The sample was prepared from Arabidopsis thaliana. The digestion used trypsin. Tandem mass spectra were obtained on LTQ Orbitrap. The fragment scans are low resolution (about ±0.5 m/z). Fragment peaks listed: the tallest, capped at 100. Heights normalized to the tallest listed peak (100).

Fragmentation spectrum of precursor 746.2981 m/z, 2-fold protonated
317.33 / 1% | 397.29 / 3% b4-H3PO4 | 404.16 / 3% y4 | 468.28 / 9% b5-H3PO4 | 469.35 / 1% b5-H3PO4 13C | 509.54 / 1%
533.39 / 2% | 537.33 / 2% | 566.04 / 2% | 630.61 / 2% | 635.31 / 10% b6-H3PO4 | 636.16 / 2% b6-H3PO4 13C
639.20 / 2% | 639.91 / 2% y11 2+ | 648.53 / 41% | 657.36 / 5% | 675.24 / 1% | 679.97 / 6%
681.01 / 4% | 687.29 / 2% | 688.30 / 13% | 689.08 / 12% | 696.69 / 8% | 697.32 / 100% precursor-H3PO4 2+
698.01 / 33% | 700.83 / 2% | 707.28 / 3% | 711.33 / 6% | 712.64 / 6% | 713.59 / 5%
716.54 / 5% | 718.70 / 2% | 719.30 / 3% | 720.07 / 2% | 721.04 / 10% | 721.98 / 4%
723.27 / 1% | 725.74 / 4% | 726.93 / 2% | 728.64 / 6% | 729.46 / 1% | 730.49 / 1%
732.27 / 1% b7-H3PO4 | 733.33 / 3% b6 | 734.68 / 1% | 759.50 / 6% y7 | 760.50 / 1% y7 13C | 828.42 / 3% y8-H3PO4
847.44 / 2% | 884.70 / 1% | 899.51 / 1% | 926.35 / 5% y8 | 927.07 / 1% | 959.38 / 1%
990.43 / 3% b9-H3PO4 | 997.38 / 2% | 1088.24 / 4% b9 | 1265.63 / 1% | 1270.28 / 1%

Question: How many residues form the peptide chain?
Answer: The peptide has 13 residues.

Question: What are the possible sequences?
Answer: GRNS[Phospho]AS[Phospho]PEESLGK (0.99)

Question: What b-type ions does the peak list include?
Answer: b6 and b9.

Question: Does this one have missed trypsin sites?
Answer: The count is 1, after R2.